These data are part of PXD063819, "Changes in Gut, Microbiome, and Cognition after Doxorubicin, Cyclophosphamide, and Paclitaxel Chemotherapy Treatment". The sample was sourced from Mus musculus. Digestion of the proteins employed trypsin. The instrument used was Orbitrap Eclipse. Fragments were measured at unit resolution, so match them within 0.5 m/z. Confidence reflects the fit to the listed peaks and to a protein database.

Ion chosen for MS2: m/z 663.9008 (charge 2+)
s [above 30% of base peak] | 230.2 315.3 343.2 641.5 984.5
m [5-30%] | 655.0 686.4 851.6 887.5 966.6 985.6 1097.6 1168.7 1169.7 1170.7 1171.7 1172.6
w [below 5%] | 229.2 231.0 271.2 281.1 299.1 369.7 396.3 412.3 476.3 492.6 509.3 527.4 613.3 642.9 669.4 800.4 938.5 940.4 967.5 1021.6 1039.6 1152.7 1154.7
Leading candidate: (tmt)-LPSNPISTLR [very strong]
Modified residues: a TMT 6/10/11-plex tag on the N-terminus
Calculated mass: 1325.7870 Da
Matched intensity: 62%
Bonds covered: 8 of 9
Peaks accounted for:
476.3 y4
686.4 y6
800.4 y7
887.5 y8
984.5 y9
343.2 b1
527.4 b3
641.5 b4
851.6 b6
938.5 b7
1039.6 b8
1152.7 b9
271.2 y2-NH3
669.4 y6-NH3
966.6 y9-H2O
509.3 b3-H2O
1021.6 b8-H2O
315.3 a1
412.3 a2
613.3 a4
655.0 precursor-H2O²⁺
985.6 y9 13C